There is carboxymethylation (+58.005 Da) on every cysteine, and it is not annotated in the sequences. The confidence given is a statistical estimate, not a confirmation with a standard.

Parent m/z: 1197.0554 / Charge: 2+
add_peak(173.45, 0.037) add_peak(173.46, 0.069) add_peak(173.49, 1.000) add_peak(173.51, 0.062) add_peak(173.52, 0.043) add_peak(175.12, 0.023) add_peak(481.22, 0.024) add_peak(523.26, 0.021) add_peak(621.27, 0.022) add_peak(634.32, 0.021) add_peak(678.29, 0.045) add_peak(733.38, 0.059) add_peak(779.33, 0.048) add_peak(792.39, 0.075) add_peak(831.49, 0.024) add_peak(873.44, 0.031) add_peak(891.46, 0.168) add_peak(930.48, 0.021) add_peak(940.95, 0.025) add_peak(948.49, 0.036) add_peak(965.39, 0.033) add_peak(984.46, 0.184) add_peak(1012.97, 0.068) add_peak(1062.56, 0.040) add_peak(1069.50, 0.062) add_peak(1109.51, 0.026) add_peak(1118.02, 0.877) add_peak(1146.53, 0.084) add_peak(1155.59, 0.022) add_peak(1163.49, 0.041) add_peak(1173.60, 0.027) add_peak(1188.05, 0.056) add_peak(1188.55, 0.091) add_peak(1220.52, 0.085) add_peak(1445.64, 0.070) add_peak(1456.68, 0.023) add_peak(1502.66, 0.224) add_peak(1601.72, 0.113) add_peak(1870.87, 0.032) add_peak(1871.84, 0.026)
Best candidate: TGPP[+15.9949]GPP[+15.9949]GVVGPQGPTGETGP[+15.9949]M[+15.9949]GER (confidence 0.75); else anything else (confidence 0.25)
Peak annotations:
y23++ 1118.02
y15+ 1502.66
y20++ 984.46
b10+ 891.46
y16+ 1601.72
prec-NH3++ 1188.55
y12+ 1220.52
y24++ 1146.53
b9+ 792.39
y14+ 1445.64
y21++ 1012.97
y22++ 1069.50
prec-H2O++ 1188.05
y7+ 779.33
y6+ 678.29
y11+ 1163.49
y9+ 965.39
y19+ 1870.87
b10-H2O+ 873.44
b13+ 1173.60
y23-NH3++ 1109.51
y1+ 175.12
y5+ 621.27
b13-H2O+ 1155.59
b6+ 523.26

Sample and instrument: Sampled organism(s): Sus scrofa. Sample conditions: material: small intestinal submucosa; treatment: decellularized (commercial). Digestion protease: trypsin. Note that the instrument was Orbitrap Fusion.